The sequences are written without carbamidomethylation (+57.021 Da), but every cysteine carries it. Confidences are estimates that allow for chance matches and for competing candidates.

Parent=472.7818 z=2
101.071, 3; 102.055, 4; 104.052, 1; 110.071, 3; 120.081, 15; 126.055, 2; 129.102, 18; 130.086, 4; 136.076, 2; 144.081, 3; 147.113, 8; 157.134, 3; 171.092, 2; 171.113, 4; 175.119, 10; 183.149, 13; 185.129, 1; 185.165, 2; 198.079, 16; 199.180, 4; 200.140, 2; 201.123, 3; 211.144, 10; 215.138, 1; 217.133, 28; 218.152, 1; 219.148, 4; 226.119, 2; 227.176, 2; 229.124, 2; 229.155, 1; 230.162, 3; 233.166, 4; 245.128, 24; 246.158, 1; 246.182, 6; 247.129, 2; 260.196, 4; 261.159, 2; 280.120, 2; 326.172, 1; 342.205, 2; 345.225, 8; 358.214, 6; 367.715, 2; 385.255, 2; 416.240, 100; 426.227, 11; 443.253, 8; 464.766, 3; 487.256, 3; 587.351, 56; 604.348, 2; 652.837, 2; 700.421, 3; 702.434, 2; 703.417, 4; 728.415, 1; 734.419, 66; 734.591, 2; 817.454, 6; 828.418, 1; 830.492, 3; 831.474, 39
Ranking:
1. IPFLEVAR (near certain, 99%)
Molecular formula: C45H73N11O11; Monoisotopic mass: 943.5491 Da; Precursor mass error: -0.1 ppm; Share of listed intensity explained: 72%; Backbone bonds with an ion: 6 of 7; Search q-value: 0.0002; Order taken from the database: L4-E5
Identified fragments: imm. E (102.06) | imm. F (120.08) | VA internal (171.11) | y1 (175.12) | a2 (183.15) | b2 (211.14) | PF-CO internal (217.13) | y4-NH3 2+ (229.12) | FL-CO internal (233.17) | PF internal (245.13) | y2 (246.16) | FL internal (261.16) | LEV internal (342.21) | y3 (345.23) | b3 (358.21) | y6 2+ (367.72) | y7 2+ (416.24) | PFLE internal (487.26) | y5 (587.35) | y6 (734.42) | y7 (831.47)

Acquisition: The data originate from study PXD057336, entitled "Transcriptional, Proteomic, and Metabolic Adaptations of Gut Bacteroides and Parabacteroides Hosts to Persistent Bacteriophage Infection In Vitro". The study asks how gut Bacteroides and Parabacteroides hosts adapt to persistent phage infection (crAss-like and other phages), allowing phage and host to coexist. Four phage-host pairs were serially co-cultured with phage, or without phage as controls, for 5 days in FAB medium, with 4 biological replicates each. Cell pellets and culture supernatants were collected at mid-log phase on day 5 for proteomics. enzyme=trypsin. Mass spectrometer Orbitrap Exploris 480, fragmentation HCD.